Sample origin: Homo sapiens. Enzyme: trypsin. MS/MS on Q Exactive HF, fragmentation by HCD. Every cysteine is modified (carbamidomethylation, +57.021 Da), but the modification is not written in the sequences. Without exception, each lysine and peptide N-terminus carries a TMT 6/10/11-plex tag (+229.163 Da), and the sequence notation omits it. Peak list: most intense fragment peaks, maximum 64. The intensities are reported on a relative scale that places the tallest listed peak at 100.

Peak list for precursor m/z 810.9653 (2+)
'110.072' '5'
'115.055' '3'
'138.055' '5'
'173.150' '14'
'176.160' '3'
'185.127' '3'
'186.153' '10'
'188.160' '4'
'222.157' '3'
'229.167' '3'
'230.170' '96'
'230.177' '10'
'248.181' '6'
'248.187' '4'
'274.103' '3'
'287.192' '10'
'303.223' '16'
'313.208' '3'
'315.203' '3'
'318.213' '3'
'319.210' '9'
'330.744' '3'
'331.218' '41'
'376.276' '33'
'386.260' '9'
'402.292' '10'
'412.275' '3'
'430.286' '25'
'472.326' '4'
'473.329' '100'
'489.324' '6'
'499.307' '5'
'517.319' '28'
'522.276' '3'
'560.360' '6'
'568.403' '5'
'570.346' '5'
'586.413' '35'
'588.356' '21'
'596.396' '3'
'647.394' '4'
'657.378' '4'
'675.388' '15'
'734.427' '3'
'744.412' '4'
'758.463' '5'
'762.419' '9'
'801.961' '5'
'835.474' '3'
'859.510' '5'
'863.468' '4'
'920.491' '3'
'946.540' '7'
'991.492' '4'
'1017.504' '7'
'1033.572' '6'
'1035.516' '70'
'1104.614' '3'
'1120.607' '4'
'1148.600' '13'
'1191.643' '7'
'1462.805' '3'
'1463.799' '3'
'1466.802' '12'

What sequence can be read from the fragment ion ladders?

Precursor: m/z 810.9653; charge: 2+; neutral mass: 1619.916 Da.

y ions read from the C-terminal end; the starting point is water plus a proton (19.018):
y1 376.276: +357.258 = K(+229.16)
y2 473.329: +97.053 = P
y3 586.413: +113.084 = L/I
y5 758.463: +172.050 = a gap (could be D + G, in either order)
y6 859.510: +101.047 = T
y7 946.540: +87.030 = S
y8 1033.572: +87.032 = S
y9 1104.614: +71.042 = A
y10 1191.643: +87.029 = S
Delta (MH+ - last y): 429.28 = a gap (could be L/I + S, or T + V, after taking off the terminal +229.16, in either order)

b series, reading in from the N-terminus, initial value a proton (1.007):
b1 331.218: +330.211 = T with the terminal +229.16
b2 430.286: +99.068 = V
b3 517.319: +87.033 = S
b4 588.356: +71.037 = A
b5 675.388: +87.032 = S
b6 762.419: +87.031 = S
b7 863.468: +101.049 = T
b8 920.491: +57.023 = G
b9 1035.516: +115.025 = D
b10 1148.600: +113.084 = L/I
The gap from the last b ion to the whole peptide (MH+, less water) is 454.31, which corresponds to a gap (could be K(+229.16) + P, in either order)

The sequence assigned to this spectrum is TVSASSTGDLPK, and its computed mass is 1619.914 Da. The steps do not tell L from I, so the letters chosen there are not shown by the ladders.

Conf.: very high
Assigned peaks:
230.170	cleaved tag
274.103	int(TGD)
303.223	a_1
331.218	b_1
376.276	y_1
402.292	a_2
412.275	b_2-H2O
430.286	b_2
473.329	y_2
489.324	a_3
499.307	b_3-H2O
517.319	b_3
560.360	a_4
568.403	y_3-H2O
570.346	b_4-H2O
586.413	y_3
588.356	b_4
647.394	a_5
657.378	b_5-H2O
675.388	b_5
734.427	a_6
744.412	b_6-H2O
758.463	y_5
762.419	b_6
801.961	parent-H2O++
835.474	a_7
859.510	y_6
863.468	b_7
920.491	b_8
946.540	y_7
1017.504	b_9-H2O
1033.572	y_8
1035.516	b_9
1104.614	y_9
1120.607	a_10
1148.600	b_10
1191.643	y_10